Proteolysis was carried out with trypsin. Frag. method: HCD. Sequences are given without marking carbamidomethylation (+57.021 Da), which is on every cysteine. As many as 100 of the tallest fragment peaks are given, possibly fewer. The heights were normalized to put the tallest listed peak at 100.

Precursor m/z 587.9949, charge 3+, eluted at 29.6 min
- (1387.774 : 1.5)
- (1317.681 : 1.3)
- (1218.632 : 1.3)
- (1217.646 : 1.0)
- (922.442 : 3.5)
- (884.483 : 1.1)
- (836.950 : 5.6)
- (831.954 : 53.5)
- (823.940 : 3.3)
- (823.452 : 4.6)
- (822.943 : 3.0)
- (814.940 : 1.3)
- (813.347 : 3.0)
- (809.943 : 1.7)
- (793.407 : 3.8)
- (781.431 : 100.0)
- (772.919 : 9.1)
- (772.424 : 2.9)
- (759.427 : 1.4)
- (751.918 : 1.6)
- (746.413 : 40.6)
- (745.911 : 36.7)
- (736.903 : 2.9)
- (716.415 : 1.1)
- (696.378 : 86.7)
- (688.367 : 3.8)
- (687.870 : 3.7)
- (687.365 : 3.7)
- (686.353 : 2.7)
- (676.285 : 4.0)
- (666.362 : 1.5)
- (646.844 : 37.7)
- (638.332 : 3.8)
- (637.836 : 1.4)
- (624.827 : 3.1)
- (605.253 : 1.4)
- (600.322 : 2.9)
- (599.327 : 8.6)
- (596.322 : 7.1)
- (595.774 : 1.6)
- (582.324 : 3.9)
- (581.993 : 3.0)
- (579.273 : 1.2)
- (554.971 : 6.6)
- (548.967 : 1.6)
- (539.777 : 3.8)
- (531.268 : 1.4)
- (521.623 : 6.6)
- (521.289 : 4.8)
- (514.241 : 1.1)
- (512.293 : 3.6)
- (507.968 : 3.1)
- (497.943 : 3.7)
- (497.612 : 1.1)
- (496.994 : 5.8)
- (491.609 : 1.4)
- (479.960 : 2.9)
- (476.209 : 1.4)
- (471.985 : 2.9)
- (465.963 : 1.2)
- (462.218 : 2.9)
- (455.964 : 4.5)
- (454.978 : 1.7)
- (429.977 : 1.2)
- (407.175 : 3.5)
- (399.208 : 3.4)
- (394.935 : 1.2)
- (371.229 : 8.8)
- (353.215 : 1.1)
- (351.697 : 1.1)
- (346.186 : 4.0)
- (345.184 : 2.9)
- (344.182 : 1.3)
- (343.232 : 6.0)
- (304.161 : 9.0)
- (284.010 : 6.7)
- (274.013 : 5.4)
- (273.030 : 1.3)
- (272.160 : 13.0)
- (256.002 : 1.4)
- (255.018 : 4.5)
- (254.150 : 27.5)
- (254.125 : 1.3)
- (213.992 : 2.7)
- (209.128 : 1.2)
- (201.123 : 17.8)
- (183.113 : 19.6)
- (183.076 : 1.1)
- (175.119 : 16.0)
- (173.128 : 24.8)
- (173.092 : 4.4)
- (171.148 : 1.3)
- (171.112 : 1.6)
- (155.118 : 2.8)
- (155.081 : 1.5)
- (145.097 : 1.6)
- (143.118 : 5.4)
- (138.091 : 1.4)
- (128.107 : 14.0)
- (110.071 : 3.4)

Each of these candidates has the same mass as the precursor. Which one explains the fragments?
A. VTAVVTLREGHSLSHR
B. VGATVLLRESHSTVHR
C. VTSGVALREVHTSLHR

A, peptide VTAVVTLREGHSLSHR. Matched b and y fragment ions: 17 for A, 5 for B and 5 for C.

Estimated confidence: secure
Fragment ions: y1 175.119, y3 399.208, y4 512.293, y5 599.327, y7 793.407, y8 922.442, y9²⁺ 539.777, y10²⁺ 596.322, y11²⁺ 646.844, y12²⁺ 696.378, y13²⁺ 745.911, y13³⁺ 497.612, y14²⁺ 781.431, y14³⁺ 521.289, y15²⁺ 831.954, y15³⁺ 554.971, b2 201.123, b3 272.160, b4 371.229, b11²⁺ 582.324, y9-NH3²⁺ 531.268, y11-H2O²⁺ 637.836, y11-NH3²⁺ 638.332, y12-H2O²⁺ 687.365, y12-NH3²⁺ 687.870, y13-H2O²⁺ 736.903, y14-H2O²⁺ 772.424, y14-NH3²⁺ 772.919, y15-H2O²⁺ 822.943, b2-H2O 183.113, b3-H2O 254.150, b4-H2O 353.215, a2 173.128, a4 343.232, p-H2O³⁺ 581.993, int. AV-CO 143.118, int. TA-CO 145.097, int. TA-H2O 155.081, int. AV 171.112, int. TA 173.092, imm(H) 110.071, y14³⁺ isotope 521.623, y12-NH3²⁺ isotope 688.367, y13²⁺ isotope 746.413, y15-H2O²⁺ isotope 823.452